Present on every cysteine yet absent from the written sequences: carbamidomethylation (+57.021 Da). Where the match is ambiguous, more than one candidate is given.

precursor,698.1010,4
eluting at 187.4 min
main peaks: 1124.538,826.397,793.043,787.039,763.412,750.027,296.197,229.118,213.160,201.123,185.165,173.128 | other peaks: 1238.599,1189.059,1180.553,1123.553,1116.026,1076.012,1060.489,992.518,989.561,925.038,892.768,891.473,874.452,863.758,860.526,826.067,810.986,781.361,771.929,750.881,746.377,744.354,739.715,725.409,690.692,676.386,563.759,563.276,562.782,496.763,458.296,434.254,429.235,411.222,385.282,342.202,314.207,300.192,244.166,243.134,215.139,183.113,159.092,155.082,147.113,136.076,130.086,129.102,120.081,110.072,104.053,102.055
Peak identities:
147.11 → y1 +K
434.25 → y3 +RM
676.39 → y5 +LE
763.41 → y6 +S
891.47 → y7 +Q
992.52 → y8 +T
496.76 → y8²⁺
1123.55 → y9 +M
1076.01 → y18²⁺
1124.54 → y19²⁺ +P
750.03 → y19³⁺
1189.06 → y20²⁺ +E
793.04 → y20³⁺
1238.60 → y21²⁺ +V
826.07 → y21³⁺
863.76 → y22³⁺ +I
892.77 → y23³⁺ +S
201.12 → b2 +IS
314.21 → b3 +I
129.10 → y1-H2O
130.09 → y1-NH3
874.45 → y7-NH3
1116.03 → y19-NH3²⁺
1180.55 → y20-NH3²⁺
183.11 → b2-H2O
296.20 → b3-H2O
173.13 → a2
155.08 → internal PG
185.17 → internal IV-CO
213.16 → internal IV
215.14 → internal LE-CO
229.12 → internal VE
243.13 → internal LE
300.19 → internal SIV
342.20 → internal IVE
429.24 → internal SIVE
102.06 → imm(E)
104.05 → imm(M)
120.08 → imm(F)
136.08 → imm(Y)
826.40 → y21³⁺ iso1
Possible sequences:
1. ISIVEPGYFRTGMTNMTQSLERMK 99%
Modifications: none; Calculated monoisotopic mass: 2788.3710 Da; Precursor mass error: +1.4 ppm; Share of listed intensity explained: 82%; Precursor neutral mass: 2788.375 Da; Order taken from the database: G7-N15, L20-E21, R22-M23

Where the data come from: Sample source (organism): Homo sapiens. Digestion of the proteins employed trypsin. Precursors were fragmented using HCD.